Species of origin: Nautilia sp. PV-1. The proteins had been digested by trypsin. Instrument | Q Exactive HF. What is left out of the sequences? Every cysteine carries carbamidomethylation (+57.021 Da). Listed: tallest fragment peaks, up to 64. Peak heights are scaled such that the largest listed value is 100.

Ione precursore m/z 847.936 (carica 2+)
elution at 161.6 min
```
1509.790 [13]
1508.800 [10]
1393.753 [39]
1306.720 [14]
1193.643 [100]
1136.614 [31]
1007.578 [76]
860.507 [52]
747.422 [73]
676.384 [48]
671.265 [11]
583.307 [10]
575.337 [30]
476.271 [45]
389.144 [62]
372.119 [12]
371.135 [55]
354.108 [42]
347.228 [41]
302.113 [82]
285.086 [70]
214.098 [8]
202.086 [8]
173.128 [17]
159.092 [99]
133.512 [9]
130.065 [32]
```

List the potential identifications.
WDSLGEFLATVESLK
Est. probability: 0.99

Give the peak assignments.
- 347.228: y(3)
- 476.271: y(4)
- 575.337: y(5)
- 676.384: y(6)
- 747.422: y(7)
- 860.507: y(8)
- 1007.578: y(9)
- 1136.614: y(10)
- 1193.643: y(11)
- 1306.720: y(12)
- 1393.753: y(13)
- 302.113: b(2)
- 389.144: b(3)
- 371.135: b(3)-H2O
- 159.092: imm(W)

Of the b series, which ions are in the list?
b2 and b3.

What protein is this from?
Isocitrate dehydrogenase [NADP] (NAMH_1235, B9L5J0, Nautilia profundicola), residues 600 to 614.

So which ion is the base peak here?
The signal at m/z 1193.643 corresponds to y(11), namely the last 11 residues (GEFLATVESLK), charge 1+.